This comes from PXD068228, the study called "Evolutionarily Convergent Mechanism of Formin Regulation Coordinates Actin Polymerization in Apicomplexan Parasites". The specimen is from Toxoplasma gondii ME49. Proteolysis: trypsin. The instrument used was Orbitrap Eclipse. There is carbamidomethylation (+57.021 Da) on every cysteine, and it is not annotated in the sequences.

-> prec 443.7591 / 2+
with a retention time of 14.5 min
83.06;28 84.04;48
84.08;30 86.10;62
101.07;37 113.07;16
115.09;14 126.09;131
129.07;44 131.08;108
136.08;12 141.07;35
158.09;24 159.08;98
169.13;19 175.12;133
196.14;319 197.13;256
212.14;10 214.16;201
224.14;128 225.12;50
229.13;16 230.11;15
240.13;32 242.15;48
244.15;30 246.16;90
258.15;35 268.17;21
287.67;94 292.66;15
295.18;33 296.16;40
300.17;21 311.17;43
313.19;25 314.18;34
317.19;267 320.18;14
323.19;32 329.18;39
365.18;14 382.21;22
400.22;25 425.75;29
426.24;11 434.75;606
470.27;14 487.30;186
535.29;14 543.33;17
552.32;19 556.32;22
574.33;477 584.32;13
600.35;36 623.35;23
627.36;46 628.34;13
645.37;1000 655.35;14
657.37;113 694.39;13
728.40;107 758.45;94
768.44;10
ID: QLAEAAKR
How sure: 0.90
Close rivals: QLAEAKAR [0.10]
These differ by one swap of neighbours.
Modified residues: none | Elemental formula: C37H67N13O12 | Monoisotopic mass: 885.5032 Da | Mass error: +0.5 ppm | Intensity explained: 58% | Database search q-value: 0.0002 | From protein: HECT-type E3 ubiquitin transferase (TGME49_295710, S8GV37) | Taxon: Toxoplasma gondii
Annotation, taking the likeliest candidate: 175.12 is y1 +R, 574.33 is y5, 287.67 is y5²⁺, 645.37 is y6 +A, 323.19 is y6²⁺, 758.45 is y7 +L, 242.15 is b2 +QL, 313.19 is b3 +A, 158.09 is y1-NH3, 556.32 is y5-H2O, 627.36 is y6-H2O, 628.34 is y6-NH3, 314.18 is y6-H2O²⁺, 224.14 is b2-H2O, 225.12 is b2-NH3, 295.18 is b3-H2O, 296.16 is b3-NH3, 694.39 is b7-H2O, 101.07 is a1, 214.16 is a2, 434.75 is precursor-H2O²⁺, 400.22 is internal-EAAK, 84.04 is immonium E-H2O, 84.08 is immonium K-NH3, 86.10 is immonium L/I